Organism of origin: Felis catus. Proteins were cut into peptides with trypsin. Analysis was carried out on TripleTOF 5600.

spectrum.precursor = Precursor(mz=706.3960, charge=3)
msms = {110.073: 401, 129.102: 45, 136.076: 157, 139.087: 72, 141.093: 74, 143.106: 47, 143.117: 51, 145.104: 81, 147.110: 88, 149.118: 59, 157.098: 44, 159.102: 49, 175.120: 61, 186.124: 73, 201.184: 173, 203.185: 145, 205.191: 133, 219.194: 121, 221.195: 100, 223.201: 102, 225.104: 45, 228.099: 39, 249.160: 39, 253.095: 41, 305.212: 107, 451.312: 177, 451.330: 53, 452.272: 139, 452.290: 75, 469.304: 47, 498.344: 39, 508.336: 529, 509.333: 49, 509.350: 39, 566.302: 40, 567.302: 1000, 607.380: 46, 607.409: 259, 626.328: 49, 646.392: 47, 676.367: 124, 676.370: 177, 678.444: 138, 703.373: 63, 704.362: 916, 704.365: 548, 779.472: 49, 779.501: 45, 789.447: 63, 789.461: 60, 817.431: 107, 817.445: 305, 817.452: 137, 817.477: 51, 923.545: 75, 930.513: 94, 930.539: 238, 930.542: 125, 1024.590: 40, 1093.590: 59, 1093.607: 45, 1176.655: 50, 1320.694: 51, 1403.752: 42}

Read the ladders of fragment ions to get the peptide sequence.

With a charge of 3+, the precursor at m/z 706.3960 amounts to 2116.166 Da as a neutral molecule.

In the y series, reading runs from the C-terminus and begins at water plus a proton (19.018):
y1 451.312: +432.294 = K(+304.21)
y2 508.336: +57.024 = G
y3 607.409: +99.073 = V
y4 678.444: +71.035 = A
y5 779.501: +101.057 = T
y7 923.545: +144.044 = a gap that fits G + S (order open)
y8 1024.590: +101.045 = T
Last y ion to whole peptide (MH+): 1092.58 = a stretch of undetermined residues

b ions: N-terminus first, starting mass one proton (1.007):
b1 452.290: +451.283 = F with the terminal +304.21
b2 567.302: +115.012 = D
b3 704.365: +137.063 = H
b4 817.452: +113.087 = L/I
b5 930.539: +113.087 = L/I
b6 1093.607: +163.068 = Y

Reading, N- to C-terminus: [+304.2054]-FDHLLYT[144.044 Da]TAVGK[+304.2054] (unresolved stretches are given as masses). Mass does not tell L from I, so L stands for either.

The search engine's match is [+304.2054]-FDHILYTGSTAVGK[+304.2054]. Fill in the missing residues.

GS weighs 144.053, for the gap of 144.044.
Whole peptide: calculated 2116.178 Da, measured 2116.166.

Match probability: 0.99
Identified fragments: 110.073 is Imm-H, 129.102 is internal VG-CO, 136.076 is Imm-Y, 157.098 is internal VG, 305.212 is tag ion, 451.312 is y1+, 452.290 is b1+, 508.336 is y2+, 567.302 is b2+, 607.409 is y3+, 626.328 is b8++, 676.370 is a3+, 678.444 is y4+, 704.365 is b3+, 779.501 is y5+, 789.461 is a4+, 817.452 is b4+, 923.545 is y7+, 930.539 is b5+, 1024.590 is y8+, 1093.607 is b6+, 1176.655 is b7-H2O+, 1320.694 is b9-H2O+